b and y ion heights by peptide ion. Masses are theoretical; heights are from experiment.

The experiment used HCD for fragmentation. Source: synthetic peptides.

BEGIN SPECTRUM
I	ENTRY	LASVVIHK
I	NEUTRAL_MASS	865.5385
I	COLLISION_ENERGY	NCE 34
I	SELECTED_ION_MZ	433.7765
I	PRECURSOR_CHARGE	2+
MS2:
147.113   14% <y1>
185.128   49% <b2>
272.160   10% <b3>
284.172   100% <y2>
298.200   2% <y5^2+>
341.716   7% <y6^2+>
371.229   2% <b4>
377.235   5% <y7^2+>
397.256   33% <y3>
470.297   5% <b5>
496.324   39% <y4>
595.393   15% <y5>
682.425   78% <y6>
753.462   45% <y7>
END SPECTRUM

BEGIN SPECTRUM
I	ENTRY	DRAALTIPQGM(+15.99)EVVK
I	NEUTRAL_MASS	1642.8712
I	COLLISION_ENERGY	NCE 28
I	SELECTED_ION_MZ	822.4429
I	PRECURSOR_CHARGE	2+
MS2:
147.113   18% <y1>
246.181   18% <y2>
741.425   100% <b7>
764.929   36% <y14^2+>
903.460   36% <y8>
966.537   9% <b9>
END SPECTRUM

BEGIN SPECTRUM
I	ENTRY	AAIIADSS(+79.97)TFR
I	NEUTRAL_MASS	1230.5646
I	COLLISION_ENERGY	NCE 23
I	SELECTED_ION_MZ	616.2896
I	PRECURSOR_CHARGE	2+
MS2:
143.081   5% <b2>
175.119   5% <y1>
256.166   60% <b3>
322.187   2% <y2>
369.250   26% <b4>
423.235   3% <y3>
440.287   12% <b5>
488.710   19% <y8^2+>
545.252   26% <y9^2+>
555.314   4% <b6>
580.771   3% <y10^2+>
590.233   5% <y4>
677.265   9% <y5>
792.292   41% <y6>
863.329   100% <y7>
976.414   61% <y8>
1089.498   6% <y9>
END SPECTRUM

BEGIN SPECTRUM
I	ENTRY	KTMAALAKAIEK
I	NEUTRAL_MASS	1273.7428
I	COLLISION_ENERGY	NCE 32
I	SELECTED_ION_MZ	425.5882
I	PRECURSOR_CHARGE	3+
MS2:
147.113   100% <y1>
230.150   5% <b2>
276.155   35% <y2>
294.689   8% <y5^2+>
330.208   5% <y6^2+>
389.239   23% <y3>
422.269   12% <y8^2+>
432.228   8% <b4>
457.787   30% <y9^2+>
460.277   73% <y4>
503.265   33% <b5>
523.307   23% <y10^2+>
573.831   23% <y11^2+>
616.349   12% <b6>
659.409   78% <y6>
687.386   15% <b7>
772.493   33% <y7>
843.530   38% <y8>
914.567   60% <y9>
END SPECTRUM

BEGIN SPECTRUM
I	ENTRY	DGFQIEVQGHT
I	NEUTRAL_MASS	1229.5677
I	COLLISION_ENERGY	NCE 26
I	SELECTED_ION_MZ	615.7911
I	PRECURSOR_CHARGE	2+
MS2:
120.066   19% <y1>
173.056   4% <b2>
257.124   8% <y2>
314.146   24% <y3>
320.124   43% <b3>
442.204   29% <y4>
448.183   54% <b4>
456.233   17% <y8^2+>
529.767   18% <y9^2+>
541.273   36% <y5>
561.267   25% <b5>
670.315   100% <y6>
690.309   9% <b6>
783.400   91% <y7>
789.378   7% <b7>
911.458   34% <y8>
END SPECTRUM

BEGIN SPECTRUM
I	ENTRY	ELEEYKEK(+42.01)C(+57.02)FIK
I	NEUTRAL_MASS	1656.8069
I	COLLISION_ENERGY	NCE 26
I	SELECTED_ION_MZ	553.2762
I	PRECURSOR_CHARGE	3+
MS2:
147.113   11% <y1>
243.134   7% <b2>
260.197   4% <y2>
284.152   1% <y4^2+>
372.177   2% <b3>
497.773   47% <y7^2+>
567.296   10% <y4>
579.305   91% <y8^2+>
643.826   70% <y9^2+>
708.347   100% <y10^2+>
737.401   9% <y5>
764.889   6% <y11^2+>
866.444   15% <y6>
994.539   2% <y7>
END SPECTRUM

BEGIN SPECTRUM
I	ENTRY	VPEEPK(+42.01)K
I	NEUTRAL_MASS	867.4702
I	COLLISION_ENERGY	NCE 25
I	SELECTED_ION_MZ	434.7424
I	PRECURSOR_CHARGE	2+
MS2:
197.128   3% <b2>
385.208   100% <y6^2+>
414.271   5% <y3>
543.314   3% <y4>
672.356   9% <y5>
769.409   11% <y6>
END SPECTRUM

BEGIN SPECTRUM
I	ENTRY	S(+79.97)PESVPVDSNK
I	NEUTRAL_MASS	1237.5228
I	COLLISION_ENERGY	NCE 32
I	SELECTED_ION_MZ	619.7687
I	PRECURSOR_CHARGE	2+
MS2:
147.113   8% <y1>
261.156   5% <y2>
265.058   6% <b2>
330.172   3% <y6^2+>
348.188   14% <y3>
394.101   9% <b3>
463.215   10% <y4>
481.133   2% <b4>
536.269   6% <y10^2+>
562.283   7% <y5>
659.336   100% <y6>
758.404   12% <y7>
845.436   47% <y8>
974.479   7% <y9>
END SPECTRUM

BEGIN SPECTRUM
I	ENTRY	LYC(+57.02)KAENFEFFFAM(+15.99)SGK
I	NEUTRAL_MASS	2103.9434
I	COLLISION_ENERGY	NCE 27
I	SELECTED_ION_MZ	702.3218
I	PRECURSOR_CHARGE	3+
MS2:
147.113   3% <y1>
204.134   4% <y2>
277.155   20% <b2>
291.166   14% <y3>
328.657   4% <y6^2+>
402.191   11% <y7^2+>
437.185   11% <b3>
438.202   16% <y4>
440.205   7% <b7^2+>
475.726   8% <y8^2+>
509.239   51% <y5>
513.739   13% <b8^2+>
565.280   3% <b4>
578.261   23% <b9^2+>
613.781   1% <y10^2+>
636.317   4% <b5>
651.795   10% <b10^2+>
656.307   100% <y6>
725.329   3% <b11^2+>
765.360   11% <b6>
803.376   83% <y7>
834.382   2% <b13^2+>
834.890   4% <y14^2+>
879.403   21% <b7>
914.905   34% <y15^2+>
950.444   82% <y8>
996.437   12% <y16^2+>
1026.471   16% <b8>
1079.487   19% <y9>
1155.514   26% <b9>
1226.555   3% <y10>
1302.582   13% <b10>
1340.598   2% <y11>
1449.651   2% <b11>
1540.678   2% <y13>
END SPECTRUM

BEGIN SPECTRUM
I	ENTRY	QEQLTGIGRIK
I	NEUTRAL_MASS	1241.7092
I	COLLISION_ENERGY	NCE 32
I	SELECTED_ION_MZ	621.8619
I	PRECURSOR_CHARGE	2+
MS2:
147.113   48% <y1>
258.108   27% <b2>
260.197   5% <y2>
322.216   2% <y6^2+>
372.740   6% <y7^2+>
386.167   23% <b3>
416.298   3% <y3>
429.282   4% <y8^2+>
473.319   38% <y4>
492.267   2% <b9^2+>
493.311   6% <y9^2+>
499.251   6% <b4>
548.809   15% <b10^2+>
557.833   5% <y10^2+>
586.404   11% <y5>
643.425   77% <y6>
657.320   1% <b6>
744.473   100% <y7>
857.557   47% <y8>
983.527   3% <b9>
985.615   40% <y9>
1114.658   9% <y10>
END SPECTRUM